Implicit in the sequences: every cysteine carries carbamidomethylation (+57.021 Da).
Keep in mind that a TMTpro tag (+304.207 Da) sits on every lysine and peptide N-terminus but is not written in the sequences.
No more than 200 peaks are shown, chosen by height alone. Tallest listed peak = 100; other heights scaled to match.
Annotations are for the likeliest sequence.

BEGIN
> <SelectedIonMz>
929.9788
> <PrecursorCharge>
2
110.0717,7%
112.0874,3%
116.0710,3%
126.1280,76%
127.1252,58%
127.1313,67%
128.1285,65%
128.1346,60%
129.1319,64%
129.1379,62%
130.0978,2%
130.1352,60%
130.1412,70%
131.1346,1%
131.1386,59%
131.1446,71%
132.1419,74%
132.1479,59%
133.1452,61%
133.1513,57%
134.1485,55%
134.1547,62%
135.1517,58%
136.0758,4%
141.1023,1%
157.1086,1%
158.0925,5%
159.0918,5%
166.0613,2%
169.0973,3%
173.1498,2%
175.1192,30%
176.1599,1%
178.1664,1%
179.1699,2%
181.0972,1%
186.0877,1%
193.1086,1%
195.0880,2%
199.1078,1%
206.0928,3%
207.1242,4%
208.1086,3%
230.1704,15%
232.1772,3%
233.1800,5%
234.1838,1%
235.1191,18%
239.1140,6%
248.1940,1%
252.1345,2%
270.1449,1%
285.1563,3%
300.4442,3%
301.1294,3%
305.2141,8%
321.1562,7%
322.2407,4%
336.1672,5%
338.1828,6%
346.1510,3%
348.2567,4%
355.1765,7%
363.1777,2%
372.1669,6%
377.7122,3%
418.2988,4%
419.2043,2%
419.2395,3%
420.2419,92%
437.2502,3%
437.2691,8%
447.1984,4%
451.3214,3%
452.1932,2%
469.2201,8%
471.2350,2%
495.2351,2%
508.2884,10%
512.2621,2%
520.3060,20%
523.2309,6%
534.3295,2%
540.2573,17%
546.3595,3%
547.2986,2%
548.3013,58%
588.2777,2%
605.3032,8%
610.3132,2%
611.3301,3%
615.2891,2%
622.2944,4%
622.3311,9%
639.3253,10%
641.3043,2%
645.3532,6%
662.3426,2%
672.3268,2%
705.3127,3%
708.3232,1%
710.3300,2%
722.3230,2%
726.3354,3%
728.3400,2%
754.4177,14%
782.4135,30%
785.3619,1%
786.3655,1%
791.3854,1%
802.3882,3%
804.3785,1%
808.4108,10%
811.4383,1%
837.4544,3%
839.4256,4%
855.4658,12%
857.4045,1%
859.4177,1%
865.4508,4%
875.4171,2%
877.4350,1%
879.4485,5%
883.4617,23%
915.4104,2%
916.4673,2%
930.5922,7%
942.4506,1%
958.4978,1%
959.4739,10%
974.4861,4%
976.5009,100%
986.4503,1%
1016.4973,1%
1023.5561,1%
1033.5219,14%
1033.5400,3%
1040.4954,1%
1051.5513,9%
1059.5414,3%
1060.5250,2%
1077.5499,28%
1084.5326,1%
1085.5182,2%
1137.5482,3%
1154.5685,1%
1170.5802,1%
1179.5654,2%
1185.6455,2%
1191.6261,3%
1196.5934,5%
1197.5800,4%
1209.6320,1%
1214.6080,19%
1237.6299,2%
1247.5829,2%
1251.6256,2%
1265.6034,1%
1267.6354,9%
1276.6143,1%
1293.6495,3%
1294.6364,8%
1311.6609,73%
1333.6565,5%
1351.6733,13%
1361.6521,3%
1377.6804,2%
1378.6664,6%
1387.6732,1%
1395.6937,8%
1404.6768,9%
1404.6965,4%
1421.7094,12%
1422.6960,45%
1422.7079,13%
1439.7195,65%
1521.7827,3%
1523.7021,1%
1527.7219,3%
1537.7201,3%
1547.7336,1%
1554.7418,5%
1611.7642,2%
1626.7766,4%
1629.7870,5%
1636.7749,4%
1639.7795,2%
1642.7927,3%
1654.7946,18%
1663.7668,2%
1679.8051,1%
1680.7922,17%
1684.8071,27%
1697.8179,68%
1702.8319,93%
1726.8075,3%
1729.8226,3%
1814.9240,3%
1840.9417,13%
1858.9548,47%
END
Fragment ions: H immonium 110.0717, R-NH3 immonium 112.0874, reporter ion 126.1280, reporter ion 127.1252, reporter ion 127.1313, reporter ion 128.1285, reporter ion 128.1346, reporter ion 129.1319, reporter ion 129.1379, reporter ion 130.1352, reporter ion 130.1412, reporter ion 131.1346, reporter ion 131.1386, reporter ion 131.1446, reporter ion 132.1419, reporter ion 132.1479, reporter ion 133.1452, reporter ion 133.1513, reporter ion 134.1485, reporter ion 134.1547, reporter ion 135.1517, Y immonium 136.0758, internal PA-CO 141.1023, y1-H2O 157.1086, y1-NH3 158.0925, W immonium 159.0918, internal PA 169.0973, y1 175.1192, internal TP-H2O 181.0972, internal NA 186.0877, internal TP 199.1078, internal PH-CO 207.1242, internal PH 235.1191, internal HT 239.1140, internal TPA-H2O 252.1345, internal TPA 270.1449, internal NAV 285.1563, internal WN 301.1294, intact tag 305.2141, y2-NH3 321.1562, internal PHT 336.1672, y2 338.1828, internal PAW 355.1765, internal QPH 363.1777, internal AWN 372.1669, y3-H2O 419.2395, b1 420.2419, y3 437.2502, internal PAWN 469.2201, internal WNAV 471.2350, y4 508.2884, a2 520.3060, internal PAWNA 540.2573, b2 548.3013, y5-NH3 605.3032, b8-H2O 2+ 610.3132, y5 622.3311, internal PAWNAV 639.3253, b3 645.3532, a4 754.4177, b4 782.4135, y6-NH3 791.3854, y6 808.4108, a5 855.4658, b5-H2O 865.4508, y7 879.4485, b5 883.4617, y8-NH3 959.4739, y8 976.5009, a7 1023.5561, b7-H2O 1033.5400, b7 1051.5513, y9-H2O 1059.5414, y9-NH3 1060.5250, y9 1077.5499, y10-H2O 1196.5934, y10-NH3 1197.5800, a8 1209.6320, y10 1214.6080, b8 1237.6299, y11-H2O 1293.6495, y11-NH3 1294.6364, y11 1311.6609, b9-H2O 1333.6565, b9 1351.6733, b10-H2O 1404.6965, y12-H2O 1421.7094, y12-NH3 1422.6960, b10 1422.7079, y12 1439.7195, b11 1521.7827, parent 1858.9548
Proposed peptide: DQPHTPAWNAVYR
Match confidence: 0.99
Next best: none in contention
PTMs: only the fixed ones
Share of listed intensity explained: 80%
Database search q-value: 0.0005
From protein: Cadherin-2 (CDH2, P19022)
Neutral mass: 1857.943 Da

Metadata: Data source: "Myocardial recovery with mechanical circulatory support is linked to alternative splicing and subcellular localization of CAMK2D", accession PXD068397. The sample originates from Homo sapiens. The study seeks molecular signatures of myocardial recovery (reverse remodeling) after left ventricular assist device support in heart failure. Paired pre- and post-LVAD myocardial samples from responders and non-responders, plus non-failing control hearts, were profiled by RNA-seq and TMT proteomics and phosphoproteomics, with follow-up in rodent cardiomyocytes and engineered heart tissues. enzyme=trypsin. Acquired on Q Exactive HF-X. Charge deconvolution was applied to those fragments whose charge was readable.